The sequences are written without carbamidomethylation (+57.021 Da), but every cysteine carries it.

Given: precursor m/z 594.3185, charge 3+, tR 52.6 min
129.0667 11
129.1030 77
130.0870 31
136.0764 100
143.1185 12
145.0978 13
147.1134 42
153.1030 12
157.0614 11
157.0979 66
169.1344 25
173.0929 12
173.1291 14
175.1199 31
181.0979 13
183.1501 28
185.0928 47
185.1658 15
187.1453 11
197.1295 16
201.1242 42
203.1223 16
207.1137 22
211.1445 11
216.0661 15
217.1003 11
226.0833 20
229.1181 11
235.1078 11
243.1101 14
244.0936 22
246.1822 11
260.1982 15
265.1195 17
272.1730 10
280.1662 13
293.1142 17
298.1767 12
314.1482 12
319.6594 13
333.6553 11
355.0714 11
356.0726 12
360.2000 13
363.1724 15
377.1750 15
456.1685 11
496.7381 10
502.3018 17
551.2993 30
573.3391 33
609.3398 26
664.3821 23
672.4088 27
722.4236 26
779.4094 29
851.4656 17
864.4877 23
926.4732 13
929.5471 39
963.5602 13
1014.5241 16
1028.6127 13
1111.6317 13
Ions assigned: 129.1030 (y1-18), 130.0870 (y1-17), 147.1134 (y1), 157.0979 (a2), 185.0928 (b2), 260.1982 (y2), 280.1662 (b3-18), 298.1767 (b3), 314.1482 (ANQ internal), 377.1750 (b7^2), 456.1685 (CASH internal), 496.7381 (b10-18^2), 502.3018 (y4), 573.3391 (y5), 672.4088 (y6), 929.5471 (y9), 1028.6127 (y10)
Sequence: SPLCASHVGTVVANQIK [almost certain]
Modifications: only the fixed ones | Formula: C76H129N23O24S | Monoisotopic mass: 1779.9302 Da | Precursor mass error: +2.0 ppm | Matched intensity: 35% | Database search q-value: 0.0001 | Neutral mass: 1779.934 Da | Residues the ladder does not order: S1-P2, C4-H7, G9-V11, N14-Q15

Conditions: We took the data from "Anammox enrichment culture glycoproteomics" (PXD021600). Species in the dataset: Candidatus Kuenenia stuttgartensis and Candidatus Brocadia sapporoensis. Experimental condition: material: enrichment culture biomass. The peptides come from proteins digested with trypsin. The mass spectrometer used was Q Exactive, with HCD as the fragmentation method.